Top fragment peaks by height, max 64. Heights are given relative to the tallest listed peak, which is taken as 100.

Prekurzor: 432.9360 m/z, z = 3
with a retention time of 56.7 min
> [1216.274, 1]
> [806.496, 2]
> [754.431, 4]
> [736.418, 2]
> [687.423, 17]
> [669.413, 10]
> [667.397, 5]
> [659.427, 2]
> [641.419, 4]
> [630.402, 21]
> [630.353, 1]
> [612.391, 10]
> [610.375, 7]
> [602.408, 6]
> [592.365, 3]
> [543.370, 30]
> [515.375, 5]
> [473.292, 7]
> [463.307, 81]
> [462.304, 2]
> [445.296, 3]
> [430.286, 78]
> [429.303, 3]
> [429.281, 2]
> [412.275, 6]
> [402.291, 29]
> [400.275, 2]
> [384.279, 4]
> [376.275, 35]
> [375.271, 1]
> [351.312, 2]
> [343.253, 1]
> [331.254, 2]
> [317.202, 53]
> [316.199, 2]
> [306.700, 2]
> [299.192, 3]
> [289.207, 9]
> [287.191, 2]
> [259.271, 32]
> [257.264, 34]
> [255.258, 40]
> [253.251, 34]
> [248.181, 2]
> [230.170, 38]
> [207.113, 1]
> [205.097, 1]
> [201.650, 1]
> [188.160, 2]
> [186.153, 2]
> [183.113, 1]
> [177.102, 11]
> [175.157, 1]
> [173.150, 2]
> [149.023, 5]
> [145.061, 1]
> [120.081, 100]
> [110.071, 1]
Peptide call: [+229.1629]-SILSGFSK[+229.1629] [50%]; alternatively [+229.1629]-SLLSGFSK[+229.1629] [50%]
The sequence fits with Ile and with Leu.
Precursor neutral mass: 1295.786 Da
Ions assigned (best match): 120.081 -> imm F, 145.061 -> internal-SG, 177.102 -> internal-GF-CO, 205.097 -> internal-GF, 230.170 -> cleaved tag, 289.207 -> a_1, 317.202 -> b_1, 376.275 -> y_1, 402.291 -> a_2, 412.275 -> b_2-H2O, 430.286 -> b_2, 445.296 -> y_2-H2O, 463.307 -> y_2, 515.375 -> a_3, 543.370 -> b_3, 592.365 -> y_3-H2O, 602.408 -> a_4, 610.375 -> y_3, 612.391 -> b_4-H2O, 630.402 -> b_4, 659.427 -> a_5, 667.397 -> y_4, 669.413 -> b_5-H2O, 687.423 -> b_5, 736.418 -> y_5-H2O, 754.431 -> y_5

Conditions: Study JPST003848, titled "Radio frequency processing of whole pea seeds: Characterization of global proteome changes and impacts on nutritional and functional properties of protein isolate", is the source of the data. Material from Lathyrus oleraceus subsp. oleraceus was analysed. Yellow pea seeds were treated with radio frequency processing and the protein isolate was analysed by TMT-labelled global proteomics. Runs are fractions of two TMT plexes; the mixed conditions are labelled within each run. The sample: material: seed protein isolate. Proteolysis was carried out with trypsin. The spectra were recorded on Q Exactive.